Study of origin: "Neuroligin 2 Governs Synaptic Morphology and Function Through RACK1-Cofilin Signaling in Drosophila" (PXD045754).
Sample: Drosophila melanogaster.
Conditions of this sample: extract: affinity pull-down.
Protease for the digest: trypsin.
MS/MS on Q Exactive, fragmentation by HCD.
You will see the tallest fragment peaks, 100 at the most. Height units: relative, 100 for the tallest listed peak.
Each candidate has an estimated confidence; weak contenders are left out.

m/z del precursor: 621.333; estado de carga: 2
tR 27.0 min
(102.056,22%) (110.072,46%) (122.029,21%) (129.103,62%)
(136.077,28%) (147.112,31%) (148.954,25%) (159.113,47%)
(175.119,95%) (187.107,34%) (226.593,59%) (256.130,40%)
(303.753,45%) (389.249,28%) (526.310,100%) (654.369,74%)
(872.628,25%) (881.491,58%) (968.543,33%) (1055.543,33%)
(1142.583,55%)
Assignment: VSSSNLQHTLR 99%
Calculated mass: 1240.6524 Da; Share of listed intensity explained: 67%; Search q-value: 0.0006; From protein: Short stop, isoform H (shot, A1Z9J3); Protein positions: 7713-7723; Organism: Drosophila melanogaster; Precursor neutral mass: 1240.651 Da
Annotated peaks: imm H = 110.072, a2 = 159.113, y1 = 175.119, b2 = 187.107, b3-H2O = 256.130, y3 = 389.249, y4 = 526.310, y5 = 654.369, y7 = 881.491, y8 = 968.543, y9 = 1055.543, y10 = 1142.583